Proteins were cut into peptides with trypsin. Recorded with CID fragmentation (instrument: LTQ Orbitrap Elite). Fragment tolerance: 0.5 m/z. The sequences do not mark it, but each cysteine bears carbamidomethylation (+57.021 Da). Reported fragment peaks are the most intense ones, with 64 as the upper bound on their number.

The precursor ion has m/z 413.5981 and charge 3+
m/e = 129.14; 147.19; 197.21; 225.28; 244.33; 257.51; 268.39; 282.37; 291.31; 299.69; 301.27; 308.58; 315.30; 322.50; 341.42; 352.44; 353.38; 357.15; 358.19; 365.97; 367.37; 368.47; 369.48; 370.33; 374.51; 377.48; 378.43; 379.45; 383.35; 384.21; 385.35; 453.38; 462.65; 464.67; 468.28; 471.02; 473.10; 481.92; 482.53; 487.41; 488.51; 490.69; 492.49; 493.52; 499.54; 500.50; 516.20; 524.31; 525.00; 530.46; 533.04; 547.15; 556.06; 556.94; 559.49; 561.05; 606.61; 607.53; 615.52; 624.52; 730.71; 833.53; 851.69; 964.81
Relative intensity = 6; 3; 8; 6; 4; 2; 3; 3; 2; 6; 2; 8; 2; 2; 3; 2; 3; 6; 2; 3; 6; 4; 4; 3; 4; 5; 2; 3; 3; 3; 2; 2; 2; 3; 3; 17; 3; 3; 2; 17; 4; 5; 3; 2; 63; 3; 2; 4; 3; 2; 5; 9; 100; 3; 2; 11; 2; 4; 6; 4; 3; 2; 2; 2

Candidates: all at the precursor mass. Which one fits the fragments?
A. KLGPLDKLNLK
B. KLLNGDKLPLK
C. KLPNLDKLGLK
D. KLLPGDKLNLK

Answer: A
Matching b and y ions: 15 for A, 8 for B, 7 for C and 13 for D.

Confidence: near certain
Interpreted peaks:
mz,ion
147.19,y(1)+
225.28,b(2)-NH3+
308.58,y(5)++
365.97,y(6)++
374.51,y(3)+
471.02,y(8)++
487.41,y(4)+
488.51,y(4)+ 13C
492.49,b(5)-NH3+
499.54,y(9)++
547.15,b(10)++ or y(10)-H2O++
556.06,y(10)++
615.52,y(5)+
624.52,b(6)+
730.71,y(6)+